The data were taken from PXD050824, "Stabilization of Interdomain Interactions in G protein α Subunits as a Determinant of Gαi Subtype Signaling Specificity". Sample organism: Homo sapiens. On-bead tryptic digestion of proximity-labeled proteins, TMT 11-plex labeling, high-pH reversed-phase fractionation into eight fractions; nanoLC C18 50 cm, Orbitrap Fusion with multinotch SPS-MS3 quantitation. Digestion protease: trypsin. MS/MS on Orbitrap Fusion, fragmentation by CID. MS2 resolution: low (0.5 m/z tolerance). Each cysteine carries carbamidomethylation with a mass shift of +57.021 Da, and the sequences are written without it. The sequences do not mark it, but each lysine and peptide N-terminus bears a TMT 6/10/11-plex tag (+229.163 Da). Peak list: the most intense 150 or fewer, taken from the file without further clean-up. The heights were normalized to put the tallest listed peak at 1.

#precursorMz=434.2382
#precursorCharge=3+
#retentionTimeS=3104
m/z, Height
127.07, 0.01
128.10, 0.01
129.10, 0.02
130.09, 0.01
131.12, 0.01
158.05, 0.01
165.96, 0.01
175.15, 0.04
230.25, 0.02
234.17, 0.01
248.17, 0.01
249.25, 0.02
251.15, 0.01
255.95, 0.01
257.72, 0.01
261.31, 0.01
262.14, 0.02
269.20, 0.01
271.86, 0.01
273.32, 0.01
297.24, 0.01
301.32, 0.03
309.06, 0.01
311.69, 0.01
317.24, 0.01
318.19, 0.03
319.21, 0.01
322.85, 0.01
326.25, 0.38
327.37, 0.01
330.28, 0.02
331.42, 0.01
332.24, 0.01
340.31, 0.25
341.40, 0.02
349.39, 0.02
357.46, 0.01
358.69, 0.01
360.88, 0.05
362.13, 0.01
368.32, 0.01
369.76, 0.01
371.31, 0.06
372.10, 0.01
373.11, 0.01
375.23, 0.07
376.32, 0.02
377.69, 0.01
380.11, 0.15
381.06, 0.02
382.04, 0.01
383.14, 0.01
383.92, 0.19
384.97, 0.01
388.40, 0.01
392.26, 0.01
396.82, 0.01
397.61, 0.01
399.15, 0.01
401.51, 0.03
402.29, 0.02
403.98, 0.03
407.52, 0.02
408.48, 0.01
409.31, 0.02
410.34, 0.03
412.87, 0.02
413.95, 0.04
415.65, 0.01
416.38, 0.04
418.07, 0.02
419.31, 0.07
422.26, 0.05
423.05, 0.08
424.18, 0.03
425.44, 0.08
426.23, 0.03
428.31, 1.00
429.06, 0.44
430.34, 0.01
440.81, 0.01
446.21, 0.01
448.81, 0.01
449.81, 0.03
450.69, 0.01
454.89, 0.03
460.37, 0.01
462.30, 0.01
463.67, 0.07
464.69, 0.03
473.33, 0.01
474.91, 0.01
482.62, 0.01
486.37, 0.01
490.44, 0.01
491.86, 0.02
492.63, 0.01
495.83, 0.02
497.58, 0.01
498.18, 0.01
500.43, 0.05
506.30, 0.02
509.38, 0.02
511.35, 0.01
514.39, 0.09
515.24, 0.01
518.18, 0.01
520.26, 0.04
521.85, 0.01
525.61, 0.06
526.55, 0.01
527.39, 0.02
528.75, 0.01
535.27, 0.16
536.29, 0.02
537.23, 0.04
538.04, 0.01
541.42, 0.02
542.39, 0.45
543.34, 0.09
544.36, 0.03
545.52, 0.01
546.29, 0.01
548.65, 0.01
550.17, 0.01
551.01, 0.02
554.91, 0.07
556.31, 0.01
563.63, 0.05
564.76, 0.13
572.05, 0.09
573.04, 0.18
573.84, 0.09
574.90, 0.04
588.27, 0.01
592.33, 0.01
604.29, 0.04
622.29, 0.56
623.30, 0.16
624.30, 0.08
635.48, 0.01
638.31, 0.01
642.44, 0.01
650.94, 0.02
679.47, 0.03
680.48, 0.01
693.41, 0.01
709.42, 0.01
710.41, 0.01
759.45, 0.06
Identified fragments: 175.15 is y1+ +R, 262.14 is y2+ +S, 375.23 is y3+ +I, 535.27 is y4+ +C, 622.29 is y5+ +S, 759.45 is y6+ +H, 380.11 is y6++, 301.32 is b1+ +A, 542.39 is b3+ +QI, 679.47 is b4+ +H, 340.31 is b4++, 383.92 is b5++ +S, 520.26 is b7++ +CI, 514.39 is a3+, 428.31 is p-H2O+++, 376.32 is y3+ isotope, 536.29 is y4+ isotope, 543.34 is b3+ isotope, 623.30 is y5+ isotope, 680.48 is b4+ isotope
Proposed peptide: AQIHSCISR
Assignment confidence: 99%
Modifications: only the fixed ones | Mass error: +0.6 ppm | Intensity explained: 48% | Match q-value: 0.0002 | Source protein: Nuclear receptor coactivator 4 (NCOA4, Q13772) | Location: 50-58 | Residues the ladder does not order: Q2-I3